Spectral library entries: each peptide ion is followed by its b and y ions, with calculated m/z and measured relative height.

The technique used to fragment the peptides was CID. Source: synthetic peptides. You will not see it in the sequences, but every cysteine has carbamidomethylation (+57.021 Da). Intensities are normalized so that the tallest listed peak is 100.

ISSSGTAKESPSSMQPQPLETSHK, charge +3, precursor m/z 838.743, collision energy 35
288.155	1	b3
371.204	1	y3
375.187	1	b4
406.219	3	y7^2
432.209	1	b5
470.248	2	y8^2
472.251	5	y4
518.775	25	y9^2
533.257	3	b6
566.778	3	b12^2
601.294	6	y5
604.294	4	b7
610.294	8	b13^2
648.324	4	y11^2
675.814	7	b14^2
691.840	6	y12^2
714.378	3	y6
732.389	7	b8
735.356	1	y13^2
739.843	28	b15^2
783.883	5	y14^2
788.370	4	b16^2
811.431	36	y7
827.399	11	y15^2
852.399	2	b17^2
861.431	3	b9
891.920	1	y16^2
939.489	4	y8
948.463	12	b10
955.967	3	y17^2
957.467	3	b19^2
991.486	4	y18^2
1021.989	5	b20^2
1036.542	100	y9
1042.010	2	y19^2
1070.521	6	y20^2
1072.512	2	b21^2
1114.037	4	y21^2
1132.548	4	b12
1157.553	12	y22^2
1164.601	4	y10
1184.558	3	b23^2
1201.069	2	y23^2
1219.580	6	b13
1350.621	8	b14
1478.679	19	b15

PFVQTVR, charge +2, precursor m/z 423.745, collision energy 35
175.119	3	y1
245.128	41	b2
274.187	3	y2
344.197	13	b3
375.235	13	y3
472.255	4	b4
503.294	38	y4
602.362	100	y5
672.372	1	b6
749.430	23	y6

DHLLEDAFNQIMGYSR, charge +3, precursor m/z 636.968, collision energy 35
253.093	1	b2
262.151	9	y2
307.142	2	y5^2
363.684	4	y6^2
366.177	2	b3
397.688	2	b7^2
425.214	8	y3
427.713	3	y7^2
471.222	7	b8^2
479.261	2	b4
482.236	50	y4
484.735	11	y8^2
528.243	9	b9^2
558.269	6	y9^2
592.273	37	b10^2
608.304	7	b5
613.276	100	y5
648.815	54	b11^2
714.335	51	b12^2
723.331	4	b6
726.360	28	y6
742.846	14	b13^2
794.368	14	b7
824.377	27	b14^2
828.906	1	y14^2
854.419	7	y7
867.893	6	b15^2
941.436	14	b8
968.462	4	y8
1055.479	4	b9
1183.538	9	b10
1296.622	2	b11

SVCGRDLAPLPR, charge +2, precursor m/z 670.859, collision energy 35
272.172	21	y2
347.138	6	b3
385.256	4	y3
404.160	2	b4
430.208	4	b8^2
469.283	5	y8^2
478.735	4	b9^2
482.309	73	y4
497.793	15	y9^2
535.277	2	b10^2
553.346	40	y5
560.261	34	b5
577.809	11	y10^2
627.343	11	y11^2
666.430	100	y6
675.288	13	b6
781.457	36	y7
788.372	14	b7
859.409	56	b8
937.558	1	y8
956.462	3	b9
994.579	1	y9
1069.546	76	b10
1166.599	12	b11

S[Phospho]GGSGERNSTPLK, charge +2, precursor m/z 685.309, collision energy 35
260.197	2	y2
357.250	35	y3
369.081	1	b4
408.240	2	y7^2
426.102	1	b5
458.297	7	y4
472.762	2	y8^2
501.272	7	y9^2
507.188	4	b10^2
544.788	12	y10^2
545.329	10	y5
555.145	2	b6
555.714	2	b11^2
573.299	30	y11^2
601.810	100	y12^2
612.256	5	b12^2
659.372	8	y6
711.246	2	b7
815.473	11	y7
825.289	11	b8
912.321	4	b9
1001.537	2	y9
1013.368	11	b10
1223.505	11	b12

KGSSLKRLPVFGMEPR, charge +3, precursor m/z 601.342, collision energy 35
175.119	3	y1
272.172	52	y2
273.156	6	b3
368.676	1	y6^2
379.238	1	b7^2
401.214	2	y3
418.210	2	y7^2
435.780	3	b8^2
466.737	2	y8^2
473.272	3	b5
484.306	4	b9^2
523.279	4	y9^2
532.255	5	y4
533.840	16	b10^2
589.276	25	y5
607.374	2	b11^2
635.885	2	b12^2
665.377	13	y11^2
701.405	12	b13^2
721.919	11	y12^2
736.345	12	y6
757.468	27	b7
765.927	100	b14^2
808.951	59	y14^2
814.453	6	b15^2
835.413	4	y7
837.461	72	y15^2
870.552	1	b8
932.466	4	y8
1045.550	1	y9

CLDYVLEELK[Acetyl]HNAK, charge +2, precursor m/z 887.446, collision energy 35
274.122	7	b2
332.193	19	y3
389.149	40	b3
441.246	5	y7^2
469.252	34	y4
552.212	22	b4
562.309	7	y9^2
611.843	8	y10^2
639.357	46	y5
651.281	34	b5
653.323	5	b10^2
693.375	43	y11^2
721.853	11	b11^2
750.888	28	y12^2
752.441	74	y6
764.365	16	b6
778.874	11	b12^2
807.430	7	y13^2
814.393	20	b13^2
881.484	16	y7
893.407	4	b7
1010.527	69	y8
1022.450	14	b8
1123.611	100	y9
1135.534	17	b9
1222.679	51	y10
1305.640	13	b10
1385.742	11	y11
1442.698	15	b11
1500.769	11	y12
1556.741	7	b12
1627.778	7	b13

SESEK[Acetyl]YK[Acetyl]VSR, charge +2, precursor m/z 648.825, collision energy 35
217.082	8	b2
262.151	29	y2
304.114	6	b3
361.219	37	y3
433.157	19	b4
497.272	6	y7^2
518.253	4	b8^2
531.325	45	y4
540.788	100	y8^2
561.769	8	b9^2
603.262	26	b5
605.309	13	y9^2
694.388	49	y5
766.325	12	b6
864.494	24	y6
936.431	22	b7
993.536	10	y7
1035.499	35	b8
1080.568	22	y8
1122.531	15	b9

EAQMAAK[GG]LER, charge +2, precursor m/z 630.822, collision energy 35
201.087	2	b2
304.162	24	y2
329.146	17	b3
365.714	14	y5^2
401.233	4	y6^2
417.246	60	y3
422.703	1	b7^2
460.186	11	b4
466.753	7	y7^2
479.245	3	b8^2
530.782	24	y8^2
531.223	30	b5
543.766	5	b9^2
566.301	18	y9^2
602.260	47	b6
659.383	71	y4
730.421	100	y5
801.458	75	y6
844.398	18	b7
932.498	48	y7
957.482	13	b8
1060.557	4	y8
1086.525	18	b9
1131.594	2	y9

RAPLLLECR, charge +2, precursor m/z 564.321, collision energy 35
175.119	3	y1
228.146	3	b2
335.150	81	y2
438.282	4	b4
450.752	4	y7^2
464.192	3	y3
551.366	12	b5
577.276	3	y4
664.450	18	b6
690.360	5	y5
793.493	100	b7
803.444	2	y6
900.497	26	y7
953.524	9	b8
971.534	23	y8

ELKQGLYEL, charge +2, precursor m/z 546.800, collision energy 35
243.134	8	b2
261.145	6	y2
416.732	3	b7^2
424.208	16	y3
425.737	2	y7^2
481.253	100	b8^2
482.279	11	y8^2
537.292	53	y4
594.313	2	y5
669.393	2	b6
722.372	4	y6
832.456	7	b7
850.467	5	y7
961.499	8	b8

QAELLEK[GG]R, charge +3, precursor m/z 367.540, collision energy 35
175.119	13	y1
200.103	4	b2
209.132	23	y2^2
273.653	65	y3^2
329.146	21	b3
330.195	94	y4^2
386.737	35	y5^2
417.257	72	y2
442.230	46	b4
451.259	17	y6^2
463.751	10	b7^2
486.777	9	y7^2
546.299	100	y3
555.314	15	b5
659.383	6	y4
684.356	1	b6